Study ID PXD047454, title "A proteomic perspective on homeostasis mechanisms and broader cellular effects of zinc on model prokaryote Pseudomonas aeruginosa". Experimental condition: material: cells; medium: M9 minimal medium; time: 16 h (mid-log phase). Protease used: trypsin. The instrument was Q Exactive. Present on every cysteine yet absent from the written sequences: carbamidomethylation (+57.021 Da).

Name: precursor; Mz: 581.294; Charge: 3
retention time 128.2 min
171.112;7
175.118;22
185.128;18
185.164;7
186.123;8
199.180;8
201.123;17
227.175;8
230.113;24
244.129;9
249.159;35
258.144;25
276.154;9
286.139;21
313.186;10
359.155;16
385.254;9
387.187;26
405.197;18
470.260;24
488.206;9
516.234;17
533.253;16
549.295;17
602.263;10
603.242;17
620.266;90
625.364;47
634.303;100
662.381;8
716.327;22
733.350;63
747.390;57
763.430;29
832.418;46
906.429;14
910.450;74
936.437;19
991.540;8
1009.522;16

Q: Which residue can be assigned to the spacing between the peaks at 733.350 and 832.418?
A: Measured gap 99.068 versus residue mass 99.068: a match to valine (V).

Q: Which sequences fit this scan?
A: KDFNDLVYLTQEEK - 0.99

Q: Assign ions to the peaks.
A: internal-TQ at 230.113, b2 at 244.129, y2-H2O at 258.144, y2 at 276.154, internal-TQE at 359.155, y3-H2O at 387.187, y3 at 405.197, y4-NH3 at 516.234, y4 at 533.253, b5-NH3 at 603.242, b5 at 620.266, y5 at 634.303, b6-NH3 at 716.327, b6 at 733.350, y6 at 747.390, b7 at 832.418, y7 at 910.450, y8 at 1009.522

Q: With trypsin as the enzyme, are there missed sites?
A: Yes, 1: after K1.

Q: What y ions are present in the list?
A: y2, y3, y4, y5, y6, y7 and y8.